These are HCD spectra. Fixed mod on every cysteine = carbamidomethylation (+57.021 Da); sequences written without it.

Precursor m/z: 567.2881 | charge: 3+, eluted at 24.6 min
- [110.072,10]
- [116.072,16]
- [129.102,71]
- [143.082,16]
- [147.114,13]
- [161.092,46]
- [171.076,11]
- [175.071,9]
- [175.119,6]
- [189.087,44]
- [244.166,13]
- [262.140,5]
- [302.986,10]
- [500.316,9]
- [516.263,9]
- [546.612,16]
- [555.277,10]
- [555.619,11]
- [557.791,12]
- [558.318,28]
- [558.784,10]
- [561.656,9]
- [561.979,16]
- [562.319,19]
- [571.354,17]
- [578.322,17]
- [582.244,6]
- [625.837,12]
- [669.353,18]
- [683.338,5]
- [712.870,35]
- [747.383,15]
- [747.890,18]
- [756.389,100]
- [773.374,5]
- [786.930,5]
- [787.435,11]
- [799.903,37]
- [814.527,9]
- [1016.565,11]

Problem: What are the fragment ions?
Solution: 756.39 y14^2; 129.10 y1-H2O; 161.09 a2; 189.09 b2; 799.90 y15^2; 712.87 y13^2; 558.32 y5; 669.35 y12^2; 747.89 y14-H2O^2 iso1; 747.38 y14-H2O^2; 147.11 y1; 625.84 y11^2; 1016.57 y9; 171.08 b2-H2O; 175.07 int(SS); 814.53 y7; 262.14 y2

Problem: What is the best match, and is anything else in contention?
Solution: TSSSSSFSDKKPAKDK
Match probability: 99%

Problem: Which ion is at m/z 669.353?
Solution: m/z 669.353 is assigned as y12^2, that is, the last 12 residues (SSFSDKKPAKDK), charge 2+.

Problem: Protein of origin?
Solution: Protein ENL (MLLT1, Q03111), residues 318 to 333.

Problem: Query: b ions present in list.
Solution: b2.

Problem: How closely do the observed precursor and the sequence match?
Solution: Error in ppm: 0.0 (calculated m/z 567.2881).